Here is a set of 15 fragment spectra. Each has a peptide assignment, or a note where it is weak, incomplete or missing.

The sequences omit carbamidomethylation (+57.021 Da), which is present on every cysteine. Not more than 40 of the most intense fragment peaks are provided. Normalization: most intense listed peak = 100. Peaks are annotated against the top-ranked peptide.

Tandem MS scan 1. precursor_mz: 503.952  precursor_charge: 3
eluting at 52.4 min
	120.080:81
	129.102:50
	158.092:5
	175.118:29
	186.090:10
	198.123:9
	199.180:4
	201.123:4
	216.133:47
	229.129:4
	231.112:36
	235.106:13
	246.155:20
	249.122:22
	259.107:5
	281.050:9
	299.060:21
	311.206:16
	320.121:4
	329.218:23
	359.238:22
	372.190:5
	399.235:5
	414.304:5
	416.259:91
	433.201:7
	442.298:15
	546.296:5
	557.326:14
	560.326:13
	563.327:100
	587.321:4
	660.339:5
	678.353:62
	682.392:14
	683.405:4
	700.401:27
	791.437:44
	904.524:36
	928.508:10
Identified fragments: 120.080 is imm F, 158.092 is y1-NH3+, 175.118 is y1+, 229.129 is y2-NH3+, 231.112 is b4-NH3++, 246.155 is y2+, 320.121 is internal DFG, 359.238 is y3+, 399.235 is y4-NH3+, 416.259 is y4+, 546.296 is y5-NH3+, 563.327 is y5+, 660.339 is y6-H2O+, 678.353 is y6+, 791.437 is y7+, 904.524 is y8+
Peptide: [+42.0106]-GHQIKIIDFGLAR, probability 98%
Modifications: acetylation on the N-terminus
Source protein: Myosin light chain kinase 3 (MYLK3, Q32MK0)
Residues the ladder does not order: G1-K5

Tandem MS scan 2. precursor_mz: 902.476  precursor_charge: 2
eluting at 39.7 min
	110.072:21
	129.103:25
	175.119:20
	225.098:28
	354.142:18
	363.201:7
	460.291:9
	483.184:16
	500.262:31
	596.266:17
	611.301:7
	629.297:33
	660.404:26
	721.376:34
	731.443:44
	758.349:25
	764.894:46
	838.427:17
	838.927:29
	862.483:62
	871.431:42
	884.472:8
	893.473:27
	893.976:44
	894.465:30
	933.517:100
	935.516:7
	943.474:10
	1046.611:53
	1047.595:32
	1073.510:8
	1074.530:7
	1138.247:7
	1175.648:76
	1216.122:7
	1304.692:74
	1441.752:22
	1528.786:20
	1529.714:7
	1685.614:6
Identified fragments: 110.072 is imm H, 175.119 is y1+, 225.098 is internal SH, 354.142 is internal SHE, 363.201 is b3+, 460.291 is y4+, 483.184 is internal SHEE, 500.262 is b4+, 611.301 is b5-H2O+, 660.404 is y6+, 721.376 is y13++, 731.443 is y7+, 758.349 is b6+, 764.894 is y14++, 838.427 is y15++, 838.927 is y15++ isotope, 862.483 is y8+, 871.431 is b7+, 893.473 is precursor-H2O++, 893.976 is precursor-H2O++ isotope, 933.517 is y9+, 1046.611 is y10+, 1073.510 is b9+, 1175.648 is y11+, 1304.692 is y12+, 1441.752 is y13+, 1528.786 is y14+
Peptide: KFSHEEIAMATVTALR, probability 99%
Modifications: none
Source protein: Fructose-bisphosphate aldolase A (ALDOA, P04075)
Residues the ladder does not order: T11-V12, T13-L15

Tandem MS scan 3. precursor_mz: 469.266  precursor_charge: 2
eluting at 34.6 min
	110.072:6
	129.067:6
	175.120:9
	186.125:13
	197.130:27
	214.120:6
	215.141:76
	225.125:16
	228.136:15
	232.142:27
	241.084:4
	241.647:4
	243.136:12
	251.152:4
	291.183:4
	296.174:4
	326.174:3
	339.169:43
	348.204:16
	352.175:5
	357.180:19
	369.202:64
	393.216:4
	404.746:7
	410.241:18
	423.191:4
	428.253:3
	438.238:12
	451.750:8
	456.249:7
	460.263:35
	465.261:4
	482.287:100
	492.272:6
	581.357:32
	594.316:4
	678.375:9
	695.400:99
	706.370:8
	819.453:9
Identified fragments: 110.072 is imm H, 175.120 is y1+, 186.125 is internal NV-CO, 214.120 is internal NV, 215.141 is a2+, 225.125 is b2-H2O+, 228.136 is internal IN, 232.142 is y2+, 241.647 is y4++, 243.136 is b2+, 251.152 is internal LH, 291.183 is y5++, 339.169 is b3-H2O+, 348.204 is y6++, 352.175 is y3-NH3+, 357.180 is b3+, 369.202 is y3+, 404.746 is y7++, 428.253 is a4+, 438.238 is b4-H2O+, 456.249 is b4+, 460.263 is precursor-H2O++, 465.261 is y4-NH3+, 482.287 is y4+, 581.357 is y5+, 678.375 is y6-NH3+, 695.400 is y6+
Peptide: EINVLHGR, probability 99%
Modifications: none
Source protein: Fibroleukin (FGL2, Q14314)
Residues the ladder does not order: none

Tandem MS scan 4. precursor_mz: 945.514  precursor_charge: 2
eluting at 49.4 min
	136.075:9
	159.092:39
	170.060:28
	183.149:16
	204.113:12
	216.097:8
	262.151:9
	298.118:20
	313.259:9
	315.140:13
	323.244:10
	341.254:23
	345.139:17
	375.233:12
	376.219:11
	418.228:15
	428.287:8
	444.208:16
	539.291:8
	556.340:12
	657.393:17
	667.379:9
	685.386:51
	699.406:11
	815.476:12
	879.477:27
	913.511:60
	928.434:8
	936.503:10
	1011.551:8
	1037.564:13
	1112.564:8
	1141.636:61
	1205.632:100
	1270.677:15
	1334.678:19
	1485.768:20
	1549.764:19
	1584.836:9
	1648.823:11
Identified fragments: 216.097 is internal SQ, 262.151 is y2+, 313.259 is a3+, 323.244 is b3-H2O+, 341.254 is b3+, 345.139 is internal SQE, 375.233 is y3+, 428.287 is b4+, 444.208 is internal VSQE, 556.340 is b5+, 657.393 is a6+, 667.379 is b6-H2O+, 685.386 is b6+, 815.476 is y7-CH4SO+, 879.477 is y7+, 913.511 is precursor-CH4SO++, 936.503 is precursor-H2O++, 1011.551 is b10+, 1141.636 is y11-CH4SO+, 1205.632 is y11+, 1270.677 is y12-CH4SO+, 1334.678 is y12+, 1485.768 is y14-CH4SO+, 1549.764 is y14+, 1584.836 is y15-CH4SO+, 1648.823 is y15+
Peptide: KIVSQEPAGTPM[+15.9949]FLLSR, probability 99%
Modifications: oxidation on M12
Source protein: Desmoglein-3 (DSG3, P32926)
Residues the ladder does not order: K1-I2, P7-T10, P11-L14, S16-R17

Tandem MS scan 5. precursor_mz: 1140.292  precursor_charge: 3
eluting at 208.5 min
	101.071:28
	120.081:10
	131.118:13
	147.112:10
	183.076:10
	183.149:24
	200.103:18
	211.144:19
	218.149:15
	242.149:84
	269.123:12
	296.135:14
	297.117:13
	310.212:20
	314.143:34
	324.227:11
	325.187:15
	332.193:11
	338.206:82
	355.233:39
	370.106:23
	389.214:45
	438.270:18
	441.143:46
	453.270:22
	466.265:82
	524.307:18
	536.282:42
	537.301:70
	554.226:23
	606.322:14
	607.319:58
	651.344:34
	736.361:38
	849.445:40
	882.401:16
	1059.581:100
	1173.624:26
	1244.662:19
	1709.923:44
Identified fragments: 101.071 is imm Q, 120.081 is imm F, 147.112 is y1+, 218.149 is y2+, 324.227 is internal PLL, 325.187 is internal NPL, 332.193 is y3+, 355.233 is internal ILQ, 389.214 is y4+, 438.270 is internal NPLL, 453.270 is internal PLLE, 524.307 is internal PLLEA, 536.282 is y5+, 607.319 is y6+, 736.361 is y7+, 849.445 is y8+, 1059.581 is y10+, 1173.624 is y11+
Peptide: [+42.0106]-ISRVSGGGTKVQHVKDIILQSNPLLEAFGNAK, probability 90%
Modifications: acetylation on the N-terminus
Source protein: Unconventional myosin-Ie (MYO1E, Q12965)
Residues the ladder does not order: I1-S21, P23-L24

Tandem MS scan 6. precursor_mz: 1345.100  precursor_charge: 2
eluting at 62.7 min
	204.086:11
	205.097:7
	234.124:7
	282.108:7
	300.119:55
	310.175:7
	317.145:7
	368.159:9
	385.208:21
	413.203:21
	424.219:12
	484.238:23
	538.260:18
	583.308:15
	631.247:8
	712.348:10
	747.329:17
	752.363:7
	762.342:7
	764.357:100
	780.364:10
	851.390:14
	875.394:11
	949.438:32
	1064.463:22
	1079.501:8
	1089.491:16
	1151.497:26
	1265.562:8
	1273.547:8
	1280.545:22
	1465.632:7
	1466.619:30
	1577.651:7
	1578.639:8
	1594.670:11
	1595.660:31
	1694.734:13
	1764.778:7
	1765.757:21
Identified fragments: 205.097 is internal GF, 282.108 is internal PSD-H2O, 300.119 is internal PSD, 310.175 is y2+, 368.159 is internal GFY, 413.203 is internal PSDI, 424.219 is y3+, 538.260 is y4+, 747.329 is y6-NH3+, 764.357 is y6+, 875.394 is y7-NH3+, 949.438 is y8+, 1064.463 is y9+, 1151.497 is y10+, 1280.545 is y11+, 1466.619 is y12+, 1577.651 is y13-H2O+, 1578.639 is y13-NH3+, 1595.660 is y13+, 1694.734 is y14+
Peptide: KGFYPSDISVEWESN[+0.9840]GQPENNYK, probability 99%
Modifications: deamidation on N15
Source protein: Immunoglobulin heavy constant gamma 2 (IGHG2, P01859)
Residues the ladder does not order: K1-S9, G16-Q17, P18-E19, Y22-K23

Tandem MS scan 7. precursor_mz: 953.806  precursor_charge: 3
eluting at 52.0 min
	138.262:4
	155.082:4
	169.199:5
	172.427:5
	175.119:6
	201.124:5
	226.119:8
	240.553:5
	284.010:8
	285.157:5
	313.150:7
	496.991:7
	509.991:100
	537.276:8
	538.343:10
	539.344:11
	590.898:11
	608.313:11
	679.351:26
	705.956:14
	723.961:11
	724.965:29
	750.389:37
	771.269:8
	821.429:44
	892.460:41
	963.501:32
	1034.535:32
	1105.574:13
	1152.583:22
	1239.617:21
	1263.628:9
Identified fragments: 155.082 is internal PG, 175.119 is y1+, 201.124 is internal IS, 226.119 is internal PQ, 285.157 is a4+, 313.150 is b4+, 537.276 is y5+, 608.313 is y6+, 679.351 is y7+, 750.389 is y8+, 821.429 is y9+, 892.460 is y10+, 963.501 is y11+, 1034.535 is y12+, 1105.574 is y13+, 1152.583 is b12+, 1239.617 is b13+, 1263.628 is y15+
Peptide: SPGAAYAGLHNISPQMSAAAAAAAAAAAYGR as its M+1 isotope, probability 90%
Modifications: none
Source protein: Transducin-like enhancer protein 4 (TLE4, Q04727)
Residues the ladder does not order: S1-A4, A5-I12, P14-M16, S17-A18, A27-G30

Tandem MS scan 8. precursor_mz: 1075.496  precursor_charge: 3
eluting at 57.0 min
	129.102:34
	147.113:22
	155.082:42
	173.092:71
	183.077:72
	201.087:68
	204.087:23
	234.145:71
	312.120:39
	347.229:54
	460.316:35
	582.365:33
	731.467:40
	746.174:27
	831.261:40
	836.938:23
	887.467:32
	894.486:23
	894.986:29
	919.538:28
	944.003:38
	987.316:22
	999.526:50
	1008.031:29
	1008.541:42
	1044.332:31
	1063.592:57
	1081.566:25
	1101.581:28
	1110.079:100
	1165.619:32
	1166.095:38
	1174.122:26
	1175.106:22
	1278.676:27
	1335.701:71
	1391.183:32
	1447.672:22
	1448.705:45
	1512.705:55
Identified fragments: 129.102 is y1-H2O+, 147.113 is y1+, 234.145 is y2+, 312.120 is b3-H2O+, 347.229 is y3+, 460.316 is y4+, 731.467 is y7+, 836.938 is y18++, 887.467 is y19++, 919.538 is y9+, 944.003 is y20++, 999.526 is y21-NH3++, 1008.031 is y21++, 1008.541 is y21++ isotope, 1063.592 is y11+, 1081.566 is y22++, 1101.581 is y23-NH3++, 1110.079 is y23++, 1174.122 is y24++, 1278.676 is y14+, 1335.701 is y15+
Peptide: [+42.0106]-AESCDCLQGFQLTHSLGGGTGSGMGTLLISK, probability 45% or [+42.0106]-AESCDCLQGFQLTHSLGGGTGSGMGTLLLSK, probability 45%

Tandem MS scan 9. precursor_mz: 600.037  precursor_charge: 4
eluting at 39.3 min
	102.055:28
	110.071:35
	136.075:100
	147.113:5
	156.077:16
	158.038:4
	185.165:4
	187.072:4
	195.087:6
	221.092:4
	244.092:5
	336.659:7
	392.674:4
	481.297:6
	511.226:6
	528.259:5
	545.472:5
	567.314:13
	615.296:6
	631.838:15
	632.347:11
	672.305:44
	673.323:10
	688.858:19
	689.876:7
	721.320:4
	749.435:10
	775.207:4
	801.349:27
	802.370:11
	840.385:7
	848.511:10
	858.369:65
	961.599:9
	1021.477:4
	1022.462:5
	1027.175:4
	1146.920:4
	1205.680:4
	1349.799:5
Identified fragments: 102.055 is imm E, 110.071 is imm H, 136.075 is imm Y, 156.077 is y1+, 187.072 is internal GE, 195.087 is b2+, 221.092 is internal YG, 244.092 is internal EN, 336.659 is y6++, 481.297 is b8++, 511.226 is y9++, 528.259 is y4+, 567.314 is b10++, 615.296 is y5+, 631.838 is b11++, 632.347 is b5-H2O+, 672.305 is y6+, 688.858 is b12++, 749.435 is b6+, 801.349 is y7+, 858.369 is y8+
Peptide: HGIRWVVIGDENYGEGSSREH, probability 99%
Modifications: none
Source protein: Aconitate hydratase, mitochondrial (ACO2, Q99798)
Residues the ladder does not order: H1-G2, I3-V6, V7-I8, G9-D10, S18-E20

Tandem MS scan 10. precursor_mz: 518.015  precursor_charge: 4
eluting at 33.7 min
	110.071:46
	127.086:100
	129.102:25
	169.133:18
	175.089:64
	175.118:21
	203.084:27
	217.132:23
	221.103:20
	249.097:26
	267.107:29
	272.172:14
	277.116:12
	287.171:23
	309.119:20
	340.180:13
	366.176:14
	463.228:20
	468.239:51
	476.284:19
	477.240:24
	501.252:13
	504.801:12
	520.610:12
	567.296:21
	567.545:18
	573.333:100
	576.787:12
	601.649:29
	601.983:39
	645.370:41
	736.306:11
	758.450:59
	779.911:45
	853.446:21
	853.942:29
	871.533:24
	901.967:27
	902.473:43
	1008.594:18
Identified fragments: 110.071 is imm H, 175.118 is y1+, 249.097 is b2-H2O+, 267.107 is b2+, 287.171 is y5++, 476.284 is y4+, 504.801 is y9++, 573.333 is y5+, 601.649 is y17+++, 601.983 is y17+++ isotope, 758.450 is y7+, 779.911 is y15++, 853.446 is y16++, 853.942 is y16++ isotope, 871.533 is y8+, 901.967 is y17++, 902.473 is y17++ isotope, 1008.594 is y9+
Peptide: EHPFGGGNHQHIGKPSTIR, probability 99%
Modifications: none
Source protein: Large ribosomal subunit protein uL2 (RPL8, P62917)
Residues the ladder does not order: E1-H2, G5-Q10, G13-K14, S16-I18

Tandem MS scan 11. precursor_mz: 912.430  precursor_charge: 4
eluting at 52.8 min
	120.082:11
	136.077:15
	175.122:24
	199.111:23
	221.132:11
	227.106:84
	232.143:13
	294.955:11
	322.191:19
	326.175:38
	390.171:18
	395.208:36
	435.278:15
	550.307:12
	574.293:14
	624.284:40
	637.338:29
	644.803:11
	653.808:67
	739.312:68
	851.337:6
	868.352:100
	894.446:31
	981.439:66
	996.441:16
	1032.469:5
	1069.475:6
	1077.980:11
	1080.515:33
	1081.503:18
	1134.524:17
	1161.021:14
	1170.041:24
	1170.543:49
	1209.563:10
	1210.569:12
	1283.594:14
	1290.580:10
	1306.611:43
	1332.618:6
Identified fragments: 120.082 is imm F, 136.077 is imm Y, 175.122 is y1+, 199.111 is internal TP, 227.106 is internal PE, 232.143 is y2+, 326.175 is internal PEV, 390.171 is internal PEY, 395.208 is y3+, 574.293 is internal PEYLA, 624.284 is y5+, 644.803 is y11-H2O++, 653.808 is y11++, 739.312 is y6+, 851.337 is y7-NH3+, 868.352 is y7+, 981.439 is y8+, 1080.515 is y9+, 1209.563 is y10+, 1210.569 is y10+ isotope, 1306.611 is y11+
Peptide: [+42.0106]-KEGIKDGATMKTFCGTPEYLAPEVLEDNDYGR, probability 90%
Modifications: acetylation on the N-terminus
Source protein: RAC-alpha serine/threonine-protein kinase (AKT1, P31749)
Residues the ladder does not order: K1-A21, N28-D29

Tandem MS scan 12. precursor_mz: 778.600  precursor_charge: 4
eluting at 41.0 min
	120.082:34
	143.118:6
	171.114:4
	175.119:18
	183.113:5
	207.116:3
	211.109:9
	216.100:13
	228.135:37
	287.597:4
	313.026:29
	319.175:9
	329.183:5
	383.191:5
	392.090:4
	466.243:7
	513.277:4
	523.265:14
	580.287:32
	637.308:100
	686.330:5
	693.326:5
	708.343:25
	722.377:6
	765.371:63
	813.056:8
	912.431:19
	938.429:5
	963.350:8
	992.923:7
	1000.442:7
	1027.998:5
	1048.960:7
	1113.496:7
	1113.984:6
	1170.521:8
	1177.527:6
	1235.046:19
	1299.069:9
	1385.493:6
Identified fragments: 120.082 is imm F, 175.119 is y1+, 319.175 is y3+, 383.191 is y9++, 466.243 is y4+, 523.265 is y5+, 580.287 is y6+, 637.308 is y7+, 708.343 is y8+, 765.371 is y9+, 912.431 is y10+, 1113.496 is y13+, 1170.521 is y14+
Peptide: [+42.0106]-TSSSTRRSGGGGGRFSSCGGGGGSFGAGGGFGSR, probability 90%
Modifications: acetylation on the N-terminus
Source protein: Keratin, type II cytoskeletal 1 (KRT1, P04264)
Residues the ladder does not order: T1-G20, G22-S24, G32-S33

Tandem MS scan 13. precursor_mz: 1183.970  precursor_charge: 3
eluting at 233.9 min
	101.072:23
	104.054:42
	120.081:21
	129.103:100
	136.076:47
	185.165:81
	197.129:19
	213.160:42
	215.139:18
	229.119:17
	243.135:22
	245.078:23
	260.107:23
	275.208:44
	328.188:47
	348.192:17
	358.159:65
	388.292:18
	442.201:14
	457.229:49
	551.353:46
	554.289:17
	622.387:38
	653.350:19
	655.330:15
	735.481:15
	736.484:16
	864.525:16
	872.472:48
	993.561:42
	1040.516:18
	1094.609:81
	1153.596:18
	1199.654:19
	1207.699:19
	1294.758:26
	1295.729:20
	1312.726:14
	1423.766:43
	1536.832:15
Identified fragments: 101.072 is imm Q, 104.054 is imm M, 129.103 is y1-H2O+, 136.076 is imm Y, 275.208 is y2+, 328.188 is internal VLD, 348.192 is internal LAY, 358.159 is internal LDE, 388.292 is y3+, 457.229 is internal VLDE, 551.353 is y4+, 622.387 is y5+, 735.481 is y6+, 864.525 is y7+, 993.561 is y8+, 1094.609 is y9+, 1207.699 is y10+, 1423.766 is y12+, 1536.832 is y13+
Peptide: R[+0.9840]RVLDELTLTKADLEMQIESLTEELAYLKK, probability 60% or RRVLDELTLTKADLEMQ[+0.9840]IESLTEELAYLKK, probability 15% or RRVLDELTLTKADLEMQIESLTEELAYLKK as its M+1 isotope, probability 10%
Source protein: Keratin, type I cytoskeletal 10 (KRT10, P13645)

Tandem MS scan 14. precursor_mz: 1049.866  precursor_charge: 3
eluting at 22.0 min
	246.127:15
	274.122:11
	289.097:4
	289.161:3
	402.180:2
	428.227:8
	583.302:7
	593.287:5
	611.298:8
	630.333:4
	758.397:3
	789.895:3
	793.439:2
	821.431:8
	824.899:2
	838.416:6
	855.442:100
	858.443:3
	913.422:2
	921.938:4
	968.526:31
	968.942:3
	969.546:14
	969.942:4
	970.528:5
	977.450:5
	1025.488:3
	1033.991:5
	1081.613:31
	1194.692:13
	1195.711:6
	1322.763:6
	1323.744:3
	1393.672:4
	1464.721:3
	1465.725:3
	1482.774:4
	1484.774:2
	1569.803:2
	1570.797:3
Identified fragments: 246.127 is a2+, 274.122 is b2+, 289.097 is internal CQ, 289.161 is y2+, 402.180 is internal CQI, 428.227 is y7++, 583.302 is a5+, 593.287 is b5-H2O+, 611.298 is b5+, 630.333 is y5+, 758.397 is y6+, 789.895 is b14++, 793.439 is a7+, 821.431 is b7+, 824.899 is b15-NH3++, 838.416 is y7-NH3+, 855.442 is y7+, 913.422 is b16++, 968.526 is y8+, 968.942 is b17-NH3++, 977.450 is b17++, 1025.488 is b18-NH3++, 1033.991 is b18++, 1081.613 is y9+, 1194.692 is y10+, 1322.763 is y11+, 1393.672 is b12+, 1464.721 is b13+, 1465.725 is b13+ isotope, 1482.774 is y12+, 1569.803 is y13+, 1570.797 is y13+ isotope
Peptide: CILSHPIKNTNDANSCQIIIPQNQVNR, probability 99%
Modifications: only the fixed ones
Residues the ladder does not order: C1-I2, L3-H5, P6-I7, K8-D12, N23-V25, N26-R27

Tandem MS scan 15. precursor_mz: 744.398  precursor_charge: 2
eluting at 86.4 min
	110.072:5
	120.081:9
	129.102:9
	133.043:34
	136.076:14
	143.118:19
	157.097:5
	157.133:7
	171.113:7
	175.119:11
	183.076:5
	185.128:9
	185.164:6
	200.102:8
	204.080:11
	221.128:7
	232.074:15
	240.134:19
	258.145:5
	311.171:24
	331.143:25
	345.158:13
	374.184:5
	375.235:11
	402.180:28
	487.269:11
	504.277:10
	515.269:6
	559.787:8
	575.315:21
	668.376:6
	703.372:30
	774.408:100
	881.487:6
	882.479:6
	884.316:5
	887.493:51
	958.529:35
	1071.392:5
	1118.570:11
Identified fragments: 133.043 is imm C(cam), 143.118 is internal GL-CO, 157.133 is internal AI-CO, 171.113 is internal GL, 175.119 is y1+, 185.128 is internal AI, 200.102 is internal AQ, 204.080 is internal CA-CO, 232.074 is internal CA, 331.143 is internal GLC, 345.158 is internal LCA, 375.235 is y3+, 402.180 is internal GLCA, 504.277 is y4+, 559.787 is y10++, 575.315 is y5+, 703.372 is y6+, 774.408 is y7+, 887.493 is y8+, 958.529 is y9+, 1118.570 is y10+
Peptide: [+43.0058]-RGLCAIAQAESLR, probability 90%
Modifications: carbamylation on the N-terminus
Source protein: Small ribosomal subunit protein uS3 (RPS3, P23396)
Residues the ladder does not order: R1-L3, S11-L12

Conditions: The sample under study is from Homo sapiens. Acquired with HCD fragmentation.